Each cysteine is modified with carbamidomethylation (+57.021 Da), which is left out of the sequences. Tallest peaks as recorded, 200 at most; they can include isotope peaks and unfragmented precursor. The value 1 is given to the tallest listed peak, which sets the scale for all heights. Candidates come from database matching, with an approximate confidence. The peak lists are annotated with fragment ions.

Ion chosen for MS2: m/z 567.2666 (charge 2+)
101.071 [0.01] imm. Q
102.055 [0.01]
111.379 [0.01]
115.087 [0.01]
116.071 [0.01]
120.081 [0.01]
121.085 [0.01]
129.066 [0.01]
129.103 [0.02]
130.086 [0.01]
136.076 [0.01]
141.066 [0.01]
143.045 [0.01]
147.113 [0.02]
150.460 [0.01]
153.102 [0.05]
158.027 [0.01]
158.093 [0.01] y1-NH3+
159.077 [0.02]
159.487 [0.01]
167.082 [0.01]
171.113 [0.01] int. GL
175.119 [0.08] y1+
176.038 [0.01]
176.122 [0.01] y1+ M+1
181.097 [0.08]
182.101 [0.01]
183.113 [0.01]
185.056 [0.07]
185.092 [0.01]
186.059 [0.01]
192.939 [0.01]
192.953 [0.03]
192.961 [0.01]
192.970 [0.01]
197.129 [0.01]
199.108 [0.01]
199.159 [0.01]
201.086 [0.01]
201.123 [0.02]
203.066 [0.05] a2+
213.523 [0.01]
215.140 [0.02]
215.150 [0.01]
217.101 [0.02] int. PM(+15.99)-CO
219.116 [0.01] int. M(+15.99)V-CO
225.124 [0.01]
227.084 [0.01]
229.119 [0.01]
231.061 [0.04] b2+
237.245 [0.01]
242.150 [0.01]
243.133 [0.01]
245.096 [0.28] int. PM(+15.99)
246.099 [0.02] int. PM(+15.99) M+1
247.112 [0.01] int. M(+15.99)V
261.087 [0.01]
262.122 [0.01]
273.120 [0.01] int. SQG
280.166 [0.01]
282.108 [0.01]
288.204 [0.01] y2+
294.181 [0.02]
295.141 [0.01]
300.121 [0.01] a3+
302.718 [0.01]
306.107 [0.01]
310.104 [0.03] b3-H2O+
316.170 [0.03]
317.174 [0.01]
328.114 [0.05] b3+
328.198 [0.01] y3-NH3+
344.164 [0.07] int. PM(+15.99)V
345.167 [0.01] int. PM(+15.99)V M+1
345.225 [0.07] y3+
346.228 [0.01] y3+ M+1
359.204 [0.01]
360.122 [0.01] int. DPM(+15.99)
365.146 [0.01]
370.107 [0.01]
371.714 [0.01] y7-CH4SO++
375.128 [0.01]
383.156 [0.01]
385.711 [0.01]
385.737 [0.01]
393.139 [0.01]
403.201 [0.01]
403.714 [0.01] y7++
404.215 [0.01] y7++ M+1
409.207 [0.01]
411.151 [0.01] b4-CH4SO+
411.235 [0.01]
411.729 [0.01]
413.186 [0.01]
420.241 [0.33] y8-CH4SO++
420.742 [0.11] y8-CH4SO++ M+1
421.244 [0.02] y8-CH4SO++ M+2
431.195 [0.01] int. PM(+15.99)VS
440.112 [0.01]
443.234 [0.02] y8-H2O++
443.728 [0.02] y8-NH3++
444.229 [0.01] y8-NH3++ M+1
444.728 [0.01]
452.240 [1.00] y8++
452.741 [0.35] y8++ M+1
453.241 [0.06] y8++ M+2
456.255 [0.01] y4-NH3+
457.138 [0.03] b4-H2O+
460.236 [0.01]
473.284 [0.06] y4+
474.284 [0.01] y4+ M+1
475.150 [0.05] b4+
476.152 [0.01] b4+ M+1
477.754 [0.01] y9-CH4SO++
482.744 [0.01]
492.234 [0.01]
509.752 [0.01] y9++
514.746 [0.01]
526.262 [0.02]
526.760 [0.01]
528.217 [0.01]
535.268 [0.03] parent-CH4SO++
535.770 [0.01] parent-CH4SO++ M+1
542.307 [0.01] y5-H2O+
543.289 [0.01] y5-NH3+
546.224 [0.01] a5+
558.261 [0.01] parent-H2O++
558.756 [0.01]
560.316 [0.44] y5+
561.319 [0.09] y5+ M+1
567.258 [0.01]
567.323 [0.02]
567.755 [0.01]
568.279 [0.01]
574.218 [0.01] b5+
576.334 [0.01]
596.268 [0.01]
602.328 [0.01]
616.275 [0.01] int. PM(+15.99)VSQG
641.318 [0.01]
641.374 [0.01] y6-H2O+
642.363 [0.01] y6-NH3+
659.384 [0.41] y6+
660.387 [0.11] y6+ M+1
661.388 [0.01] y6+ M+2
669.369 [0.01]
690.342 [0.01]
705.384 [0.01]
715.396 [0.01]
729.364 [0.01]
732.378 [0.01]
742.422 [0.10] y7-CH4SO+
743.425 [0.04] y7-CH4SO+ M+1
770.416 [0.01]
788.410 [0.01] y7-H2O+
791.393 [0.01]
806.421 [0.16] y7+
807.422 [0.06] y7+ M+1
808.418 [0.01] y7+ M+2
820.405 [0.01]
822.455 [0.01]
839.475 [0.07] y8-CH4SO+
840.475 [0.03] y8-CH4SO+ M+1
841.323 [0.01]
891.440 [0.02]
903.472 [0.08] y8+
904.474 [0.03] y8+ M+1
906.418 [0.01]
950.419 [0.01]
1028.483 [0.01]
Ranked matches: {"DDPM(+15.99)VSQGLR": "almost certain"}
Mods: oxidation on M4
Share of listed intensity explained: 85%
From protein: Alpha-2-macroglobulin-like protein 1 (A2ML1, A8K2U0)
Order taken from the database: none

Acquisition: Organism of origin: Homo sapiens. Recorded for this sample: material: saliva; clinical group: healthy; fraction: 3. The data were collected using HCD fragmentation.